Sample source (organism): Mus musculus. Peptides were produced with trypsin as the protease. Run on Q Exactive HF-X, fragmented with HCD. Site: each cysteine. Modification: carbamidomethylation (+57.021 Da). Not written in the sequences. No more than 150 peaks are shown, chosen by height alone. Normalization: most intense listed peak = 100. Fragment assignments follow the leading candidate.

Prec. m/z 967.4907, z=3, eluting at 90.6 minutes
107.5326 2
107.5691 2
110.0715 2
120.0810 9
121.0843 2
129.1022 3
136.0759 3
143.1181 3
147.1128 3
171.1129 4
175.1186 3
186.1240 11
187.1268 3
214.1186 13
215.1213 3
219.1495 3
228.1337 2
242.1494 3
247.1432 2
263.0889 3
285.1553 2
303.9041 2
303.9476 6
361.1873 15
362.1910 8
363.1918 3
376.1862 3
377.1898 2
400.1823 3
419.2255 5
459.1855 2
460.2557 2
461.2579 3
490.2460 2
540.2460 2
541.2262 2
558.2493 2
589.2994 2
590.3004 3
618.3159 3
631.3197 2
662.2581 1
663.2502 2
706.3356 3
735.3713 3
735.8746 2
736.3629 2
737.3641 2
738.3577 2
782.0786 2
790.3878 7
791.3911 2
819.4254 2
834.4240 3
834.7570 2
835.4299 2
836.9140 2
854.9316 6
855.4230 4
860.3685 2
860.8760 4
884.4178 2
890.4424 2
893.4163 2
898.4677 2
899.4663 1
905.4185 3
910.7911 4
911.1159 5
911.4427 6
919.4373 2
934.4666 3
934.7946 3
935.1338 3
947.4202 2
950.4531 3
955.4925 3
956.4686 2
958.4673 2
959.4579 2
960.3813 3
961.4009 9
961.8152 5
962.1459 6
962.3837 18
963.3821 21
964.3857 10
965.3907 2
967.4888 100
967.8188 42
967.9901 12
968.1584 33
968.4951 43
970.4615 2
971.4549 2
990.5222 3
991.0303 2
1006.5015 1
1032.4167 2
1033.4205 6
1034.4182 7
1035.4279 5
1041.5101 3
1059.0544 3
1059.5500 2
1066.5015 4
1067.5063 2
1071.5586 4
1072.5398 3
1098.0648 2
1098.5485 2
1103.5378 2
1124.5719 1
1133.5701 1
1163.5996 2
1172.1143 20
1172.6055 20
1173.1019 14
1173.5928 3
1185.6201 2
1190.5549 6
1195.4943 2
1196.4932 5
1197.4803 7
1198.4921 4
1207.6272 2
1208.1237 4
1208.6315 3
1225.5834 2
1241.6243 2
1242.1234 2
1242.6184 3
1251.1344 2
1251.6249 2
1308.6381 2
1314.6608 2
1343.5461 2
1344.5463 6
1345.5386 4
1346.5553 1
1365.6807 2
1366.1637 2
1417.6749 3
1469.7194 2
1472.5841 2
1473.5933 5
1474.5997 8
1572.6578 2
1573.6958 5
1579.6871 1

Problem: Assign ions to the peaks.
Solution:
ion	m/z
imm. H	110.0715
imm. F	120.0810
imm. F+i	121.0843
y1-H2O	129.1022
a2	143.1181
y1	147.1128
b2	171.1129
b3	285.1553
b4	400.1823
y4	419.2255
b6-H2O	540.2460
b6-NH3	541.2262
b6	558.2493
b12²⁺	631.3197
y7	706.3356
y8	819.4254
y9	890.4424
y17²⁺	898.4677
y26³⁺	910.7911
y27³⁺	934.4666
y27³⁺+i	934.7946
y27³⁺+2i	935.1338
precursor-NH3³⁺	961.8152
precursor-NH3³⁺+i	962.1459
precursor³⁺	967.4888
precursor³⁺+i	967.8188
precursor³⁺+2i	968.1584
precursor³⁺+3i	968.4951
y19²⁺	990.5222
y19²⁺+i	991.0303
b20²⁺	1041.5101
y20²⁺	1059.0544
y20²⁺+i	1059.5500
b21²⁺	1098.0648
b22-H2O²⁺	1124.5719
b22²⁺	1133.5701
y22-NH3²⁺	1163.5996
y22²⁺	1172.1143
y23²⁺	1207.6272
y23²⁺+i	1208.1237
y23²⁺+2i	1208.6315
y12	1225.5834
b24²⁺	1241.6243
b24²⁺+i	1242.1234
b24²⁺+2i	1242.6184
y24²⁺	1251.1344
y25²⁺	1308.6381
y26²⁺	1365.6807

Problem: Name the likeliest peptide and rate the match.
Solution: VANDSAPEHALRPGFLSTFALATDQGSK (99%)